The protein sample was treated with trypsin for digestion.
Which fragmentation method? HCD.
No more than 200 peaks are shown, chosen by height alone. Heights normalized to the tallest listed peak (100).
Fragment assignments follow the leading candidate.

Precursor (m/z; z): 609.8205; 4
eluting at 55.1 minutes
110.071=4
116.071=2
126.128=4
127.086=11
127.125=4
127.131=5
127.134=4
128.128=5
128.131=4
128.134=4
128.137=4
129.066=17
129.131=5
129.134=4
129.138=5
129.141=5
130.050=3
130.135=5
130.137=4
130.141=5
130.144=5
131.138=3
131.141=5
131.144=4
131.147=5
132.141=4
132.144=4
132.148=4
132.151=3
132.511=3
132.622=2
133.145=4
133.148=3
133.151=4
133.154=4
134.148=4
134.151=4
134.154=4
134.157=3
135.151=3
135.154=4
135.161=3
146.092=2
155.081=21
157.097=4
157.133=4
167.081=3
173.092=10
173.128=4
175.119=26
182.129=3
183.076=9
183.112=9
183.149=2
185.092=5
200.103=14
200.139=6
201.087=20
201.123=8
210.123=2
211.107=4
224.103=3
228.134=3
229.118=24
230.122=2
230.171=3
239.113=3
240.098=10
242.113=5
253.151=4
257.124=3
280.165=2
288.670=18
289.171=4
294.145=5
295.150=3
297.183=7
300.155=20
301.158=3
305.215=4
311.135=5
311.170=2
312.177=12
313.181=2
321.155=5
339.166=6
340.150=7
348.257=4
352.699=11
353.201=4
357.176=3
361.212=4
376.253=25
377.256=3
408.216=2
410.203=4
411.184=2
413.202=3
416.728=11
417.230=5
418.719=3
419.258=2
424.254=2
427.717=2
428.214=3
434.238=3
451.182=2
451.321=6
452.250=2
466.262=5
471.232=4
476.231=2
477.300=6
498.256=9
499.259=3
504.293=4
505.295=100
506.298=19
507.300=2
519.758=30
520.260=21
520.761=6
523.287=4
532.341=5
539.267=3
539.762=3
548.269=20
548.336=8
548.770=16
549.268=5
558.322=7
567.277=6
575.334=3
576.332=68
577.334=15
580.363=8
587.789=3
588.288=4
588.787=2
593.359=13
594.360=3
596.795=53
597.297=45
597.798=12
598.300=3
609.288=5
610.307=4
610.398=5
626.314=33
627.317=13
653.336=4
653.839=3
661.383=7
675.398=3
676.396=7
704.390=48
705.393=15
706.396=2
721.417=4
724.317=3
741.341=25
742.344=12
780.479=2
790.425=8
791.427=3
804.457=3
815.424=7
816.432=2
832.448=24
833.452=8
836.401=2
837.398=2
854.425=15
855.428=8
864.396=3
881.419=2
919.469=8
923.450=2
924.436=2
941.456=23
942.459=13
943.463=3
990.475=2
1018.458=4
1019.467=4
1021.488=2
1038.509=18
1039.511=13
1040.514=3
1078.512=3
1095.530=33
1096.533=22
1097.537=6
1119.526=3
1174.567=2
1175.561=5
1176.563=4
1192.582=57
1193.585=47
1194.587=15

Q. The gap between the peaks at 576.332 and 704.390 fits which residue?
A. With a residue mass of 128.059, glutamine (Q) matches the gap of 128.058.

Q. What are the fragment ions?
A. 175.119 [y1]; 312.177 [y2]; 498.256 [y3]; 626.314 [y4]; 741.341 [y5]; 854.425 [y6]; 427.717 [y6++]; 941.456 [y7]; 471.232 [y7++]; 1038.509 [y8]; 519.758 [y8++]; 1095.530 [y9]; 548.269 [y9++]; 1192.582 [y10]; 596.795 [y10++]; 653.336 [y11++]; 376.253 [b1]; 505.295 [b2]; 576.332 [b3]; 704.390 [b4]; 832.448 [b5]; 724.317 [y5-NH3]; 837.398 [y6-NH3]; 923.450 [y7-H2O]; 924.436 [y7-NH3]; 1021.488 [y8-NH3]; 1078.512 [y9-NH3]; 539.267 [y9-H2O++]; 1174.567 [y10-H2O]; 1175.561 [y10-NH3]; 587.789 [y10-H2O++]; 558.322 [b3-H2O]; 815.424 [b5-NH3]; 348.257 [a1]; 477.300 [a2]; 548.336 [a3]; 676.396 [a4]; 804.457 [a5]; 127.086 [internal-PG-CO]; 155.081 [internal-PG]; 157.097 [internal-PS-CO]; 167.081 [internal-PS-H2O]; 173.092 [internal-EA-CO]; 173.128 [internal-SL-CO]; 183.076 [internal-EA-H2O]; 183.112 [internal-SL-H2O]; 185.092 [internal-PS]; 200.103 [internal-AQ]; 200.139 [internal-QV-CO]; 201.087 [internal-EA]; 201.123 [internal-SL]; 211.107 [internal-VE-H2O]; 224.103 [internal-GPS-H2O]; 228.134 [internal-QV]; 229.118 [internal-VE]; 242.113 [internal-GPS]; 257.124 [internal-QQ]; 300.155 [internal-VEA]; 339.166 [internal-PGPS]; 357.176 [internal-QVE]; 413.202 [internal-PSLD]; 428.214 [internal-QVEA]; 452.250 [internal-PGPSL]; 567.277 [internal-PGPSLD]; 110.071 [immonium H]; 305.215 [whole tag]; 126.128 [tag reporter]; 127.125 [tag reporter]; 127.131 [tag reporter]; 127.134 [tag reporter]; 128.128 [tag reporter]; 128.131 [tag reporter]; 128.134 [tag reporter]; 128.137 [tag reporter]; 129.131 [tag reporter]; 129.134 [tag reporter]; 129.138 [tag reporter]; 129.141 [tag reporter]; 130.135 [tag reporter]; 130.137 [tag reporter]; 130.141 [tag reporter]; 130.144 [tag reporter]; 131.138 [tag reporter]; 131.141 [tag reporter]; 131.144 [tag reporter]; 131.147 [tag reporter]; 132.141 [tag reporter]; 132.144 [tag reporter]; 132.148 [tag reporter]; 132.151 [tag reporter]; 133.145 [tag reporter]; 133.148 [tag reporter]; 133.151 [tag reporter]; 133.154 [tag reporter]; 134.148 [tag reporter]; 134.151 [tag reporter]; 134.154 [tag reporter]; 134.157 [tag reporter]; 135.151 [tag reporter]; 135.154 [tag reporter]; 135.161 [tag reporter]; 230.122 [internal-VE isotope]; 301.158 [internal-VEA isotope]; 313.181 [y2 isotope]; 377.256 [b1 isotope]; 499.259 [y3 isotope]; 506.298 [b2 isotope]; 507.300 [b2 2nd isotope]; 520.260 [y8++ isotope]; 520.761 [y8++ 2nd isotope]; 548.770 [y9++ isotope]; 549.268 [y9++ 2nd isotope]; 577.334 [b3 isotope]; 588.288 [y10-H2O++ isotope]; 588.787 [y10-H2O++ 2nd isotope]; 597.297 [y10++ isotope]; 597.798 [y10++ 2nd isotope]; 598.300 [y10++ 3rd isotope]; 627.317 [y4 isotope]; 653.839 [y11++ isotope]; 705.393 [b4 isotope]; 706.396 [b4 2nd isotope]; 742.344 [y5 isotope]; 816.432 [b5-NH3 isotope]; 833.452 [b5 isotope]; 855.428 [y6 isotope]; 942.459 [y7 isotope]; 943.463 [y7 2nd isotope]; 1039.511 [y8 isotope]; 1040.514 [y8 2nd isotope]; 1096.533 [y9 isotope]; 1097.537 [y9 2nd isotope]; 1176.563 [y10-NH3 isotope]; 1193.585 [y10 isotope]; 1194.587 [y10 2nd isotope]

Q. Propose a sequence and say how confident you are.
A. {"[+304.2071]-AEAQQVEALPGPSLDQWHR": 0.99}

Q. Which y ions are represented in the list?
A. y1, y2, y3, y4, y5, y6, y7, y8, y9, y10 and y11.

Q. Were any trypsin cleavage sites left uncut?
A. None were missed.